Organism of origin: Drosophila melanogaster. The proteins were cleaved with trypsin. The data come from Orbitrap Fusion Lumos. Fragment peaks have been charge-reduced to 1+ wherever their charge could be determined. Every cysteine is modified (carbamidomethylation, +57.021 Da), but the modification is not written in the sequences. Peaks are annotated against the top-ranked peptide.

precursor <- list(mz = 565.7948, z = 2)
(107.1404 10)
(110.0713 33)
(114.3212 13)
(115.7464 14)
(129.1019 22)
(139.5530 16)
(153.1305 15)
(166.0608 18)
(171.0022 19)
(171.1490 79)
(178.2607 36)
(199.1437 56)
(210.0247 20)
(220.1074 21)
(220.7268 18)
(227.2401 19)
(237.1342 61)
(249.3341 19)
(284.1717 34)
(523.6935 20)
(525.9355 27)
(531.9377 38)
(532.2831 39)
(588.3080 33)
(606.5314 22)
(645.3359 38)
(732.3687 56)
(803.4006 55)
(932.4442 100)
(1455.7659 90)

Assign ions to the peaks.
{"588.3080": "y5", "645.3359": "y6 +G", "732.3687": "y7 +S", "803.4006": "y8 +A", "932.4442": "y9 +E", "199.1437": "b2 +VV", "171.1490": "a2"}

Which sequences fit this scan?
1) VVEASGPTNTR (99%)

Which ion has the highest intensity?
mz=932.4442; ion=y9; description=the last 9 residues (EASGPTNTR), charge 1+

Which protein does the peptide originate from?
Ribonuclease 3 (drosha, Q7KNF1), residues 1152 to 1162.

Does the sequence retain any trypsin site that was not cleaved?
No.